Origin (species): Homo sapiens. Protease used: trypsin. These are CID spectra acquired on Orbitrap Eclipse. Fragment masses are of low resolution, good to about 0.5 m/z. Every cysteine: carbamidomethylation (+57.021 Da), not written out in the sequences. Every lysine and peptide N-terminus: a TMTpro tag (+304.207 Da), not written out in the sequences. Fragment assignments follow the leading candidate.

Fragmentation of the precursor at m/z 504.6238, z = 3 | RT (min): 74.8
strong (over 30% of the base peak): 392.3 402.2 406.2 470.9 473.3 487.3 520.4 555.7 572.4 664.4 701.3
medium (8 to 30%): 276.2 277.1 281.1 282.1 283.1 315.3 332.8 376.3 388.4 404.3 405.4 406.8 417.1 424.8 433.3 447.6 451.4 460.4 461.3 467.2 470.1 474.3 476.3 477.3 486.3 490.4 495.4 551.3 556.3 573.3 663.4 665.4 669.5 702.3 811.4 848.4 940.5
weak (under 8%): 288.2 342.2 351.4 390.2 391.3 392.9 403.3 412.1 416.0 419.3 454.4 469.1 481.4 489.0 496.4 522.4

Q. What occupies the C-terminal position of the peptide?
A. That is arginine (R).

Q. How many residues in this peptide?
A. Residue count: 10.

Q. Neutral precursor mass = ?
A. Neutral mass = 3 × (m/z − 1.00728) = 1510.850 Da.

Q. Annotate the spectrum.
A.
m/z 288.2: y2 +LR
m/z 402.2: y3 +N
m/z 473.3: y4 +A
m/z 572.4: y5 +V
m/z 701.3: y6 +E
m/z 351.4: y6 2+
m/z 848.4: y7 +F
m/z 424.8: y7 2+
m/z 481.4: y8 2+ +L
m/z 404.3: b1 +V
m/z 551.3: b2 +M[Oxidation]
m/z 664.4: b3 +L
m/z 811.4: b4 +F
m/z 406.2: b4 2+
m/z 940.5: b5 +E
m/z 470.9: b5 2+
m/z 520.4: b6 2+ +V
m/z 555.7: b7 2+ +A
m/z 669.5: b9 2+ +NL
m/z 342.2: y6-H2O 2+
m/z 376.3: a1
m/z 403.3: y3 M+1
m/z 474.3: y4 M+1
m/z 573.3: y5 M+1
m/z 665.4: b3 M+1
m/z 702.3: y6 M+1

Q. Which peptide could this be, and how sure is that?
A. VM[Oxidation]LFEVANLR
ID confidence: 99%

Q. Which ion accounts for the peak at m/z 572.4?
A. m/z 572.4 is identified as y5, representing the last 5 residues (VANLR), charge 1+.

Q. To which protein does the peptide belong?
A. Synaptic vesicle membrane protein VAT-1 homolog-like (VAT1L, Q9HCJ6), residues 170 to 179.

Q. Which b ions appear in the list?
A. b1, b2, b3, b4, b5, b6, b7 and b9.

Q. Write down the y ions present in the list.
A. y2, y3, y4, y5, y6, y7 and y8.